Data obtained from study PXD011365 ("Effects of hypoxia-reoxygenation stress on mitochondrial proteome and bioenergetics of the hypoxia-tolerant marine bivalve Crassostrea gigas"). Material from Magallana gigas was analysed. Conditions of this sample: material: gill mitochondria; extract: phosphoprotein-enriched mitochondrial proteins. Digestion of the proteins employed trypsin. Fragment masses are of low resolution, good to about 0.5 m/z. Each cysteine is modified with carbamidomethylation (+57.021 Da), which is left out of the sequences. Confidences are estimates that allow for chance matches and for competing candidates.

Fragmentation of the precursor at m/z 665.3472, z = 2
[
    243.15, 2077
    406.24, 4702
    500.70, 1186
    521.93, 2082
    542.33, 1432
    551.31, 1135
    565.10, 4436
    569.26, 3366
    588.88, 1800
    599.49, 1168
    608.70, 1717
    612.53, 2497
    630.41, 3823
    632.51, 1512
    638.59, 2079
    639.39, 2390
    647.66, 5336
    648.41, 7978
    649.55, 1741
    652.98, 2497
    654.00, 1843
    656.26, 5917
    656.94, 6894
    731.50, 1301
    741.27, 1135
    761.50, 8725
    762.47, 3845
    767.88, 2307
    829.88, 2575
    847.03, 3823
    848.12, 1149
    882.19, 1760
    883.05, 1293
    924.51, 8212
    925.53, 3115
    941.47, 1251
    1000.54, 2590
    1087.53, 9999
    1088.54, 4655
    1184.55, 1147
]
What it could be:
- NQYYPQYLIK: 0.90
PTMs: none
Elemental formula: C64H92N14O17
Theoretical neutral mass: 1328.6765 Da
Intensity explained: 45%
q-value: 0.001
Precursor neutral mass: 1328.680 Da
Residues the ladder does not order: P5-K10
Peak annotations:
- y6, 761.50
- y7, 924.51
- y8, 1087.53
- y9^2, 608.70
- b2, 243.15
- b3, 406.24
- b4, 569.26
- b4-H2O, 551.31
- precursor-H2O^2, 656.26
- y6+i, 762.47
- y7+i, 925.53
- y8+i, 1088.54